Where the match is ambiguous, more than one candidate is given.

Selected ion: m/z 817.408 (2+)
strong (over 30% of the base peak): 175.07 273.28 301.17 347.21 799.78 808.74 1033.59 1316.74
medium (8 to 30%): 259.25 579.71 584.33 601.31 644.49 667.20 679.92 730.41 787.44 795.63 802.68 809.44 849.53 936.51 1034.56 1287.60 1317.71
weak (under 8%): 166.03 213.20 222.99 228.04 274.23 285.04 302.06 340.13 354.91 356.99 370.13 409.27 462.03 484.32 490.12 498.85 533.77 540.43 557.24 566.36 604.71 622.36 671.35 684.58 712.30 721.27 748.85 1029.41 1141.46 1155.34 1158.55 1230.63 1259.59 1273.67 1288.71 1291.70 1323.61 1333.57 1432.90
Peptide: HYSGRPSPLYEATR
Conf.: 99%
Mods: none; Calculated monoisotopic mass: 1632.8009 Da; Bonds covered: 9 of 13; Organism: Mycolicibacterium smegmatis; Precursor neutral mass: 1632.801 Da; Order taken from the database: S3-R5, P8-Y10
Fragment ions:
mz,ion
175.07,y(1)+
259.25,y(2)-NH3+
273.28,a(2)+
301.17,b(2)+
347.21,y(3)+
370.13,b(3)-H2O+
584.33,b(5)-NH3+
601.31,b(5)+
622.36,y(5)-NH3+
644.49,b(11)++
667.20,y(12)++
679.92,b(12)++
730.41,b(13)++
748.85,y(13)++
808.74,precursor-H2O++
849.53,y(7)+
936.51,y(8)+
1033.59,y(9)+
1034.56,y(9)+ iso1
1158.55,b(10)+
1259.59,a(11)+
1287.60,b(11)+
1288.71,b(11)+ iso1
1333.57,y(12)+

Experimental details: Species of origin: Mycolicibacterium smegmatis. Recorded for this sample: material: whole cells; medium: Middlebrook 7H9; time: mid-exponential phase (OD600 0.8); genotype: nagA deletion mutant. Proteolytic enzyme: trypsin. Instrument: Orbitrap Fusion. Fragment tolerance: 0.5 m/z.